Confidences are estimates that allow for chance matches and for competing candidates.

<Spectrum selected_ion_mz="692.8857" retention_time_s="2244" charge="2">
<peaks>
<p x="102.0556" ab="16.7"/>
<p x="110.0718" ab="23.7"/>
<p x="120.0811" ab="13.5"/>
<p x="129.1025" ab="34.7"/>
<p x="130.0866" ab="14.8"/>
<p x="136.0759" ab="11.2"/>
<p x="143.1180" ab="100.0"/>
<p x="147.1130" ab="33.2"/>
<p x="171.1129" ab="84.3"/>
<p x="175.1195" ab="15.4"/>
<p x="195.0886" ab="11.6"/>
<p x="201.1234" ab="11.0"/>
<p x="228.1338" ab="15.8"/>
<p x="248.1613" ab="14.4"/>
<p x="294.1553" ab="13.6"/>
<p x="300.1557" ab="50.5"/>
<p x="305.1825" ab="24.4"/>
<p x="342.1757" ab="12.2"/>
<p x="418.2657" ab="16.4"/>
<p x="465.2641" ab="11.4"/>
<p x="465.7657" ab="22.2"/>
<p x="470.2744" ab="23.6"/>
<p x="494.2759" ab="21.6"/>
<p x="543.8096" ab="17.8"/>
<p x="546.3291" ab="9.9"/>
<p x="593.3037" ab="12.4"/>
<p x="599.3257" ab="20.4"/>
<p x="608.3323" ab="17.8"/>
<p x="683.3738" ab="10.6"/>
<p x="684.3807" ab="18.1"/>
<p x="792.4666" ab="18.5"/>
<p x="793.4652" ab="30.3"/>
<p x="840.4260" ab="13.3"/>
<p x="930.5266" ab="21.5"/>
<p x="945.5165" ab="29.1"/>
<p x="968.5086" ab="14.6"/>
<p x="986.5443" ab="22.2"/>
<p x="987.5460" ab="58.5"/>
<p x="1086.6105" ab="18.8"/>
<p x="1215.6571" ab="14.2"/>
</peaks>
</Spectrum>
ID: GIEVGHVFQLGTK (99%)
Modifications: none
Molecular formula: C63H101N17O18
Explained intensity: 56%
Backbone bonds with an ion: 10 of 12
Precursor neutral mass: 1383.757 Da
Peak identities: imm E at 102.0556, imm H at 110.0718, imm F at 120.0811, y1-H2O at 129.1025, y1-NH3 at 130.0866, a2 at 143.1180, y1 at 147.1130, b2 at 171.1129, GH internal at 195.0886, y2 at 248.1613, VGH internal at 294.1553, b3 at 300.1557, y3 at 305.1825, y4 at 418.2657, y8(2+) at 465.2641, y5 at 546.3291, b6 at 593.3037, y7 at 792.4666, y9 at 986.5443

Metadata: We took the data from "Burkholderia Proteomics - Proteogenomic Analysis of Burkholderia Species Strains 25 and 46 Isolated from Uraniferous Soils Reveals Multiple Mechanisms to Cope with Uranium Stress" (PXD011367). Sample: Burkholderia sp. H5.7(2011). Sample details: strain: SRS-46; genome: SAMN08567954; material: cells; treatment: untreated (no uranium); dose: 0 µM uranium; time: 1 day; medium: 4 M medium with 0.04% yeast extract. The peptides result from digestion with trypsin. Analysis was carried out on Q Exactive.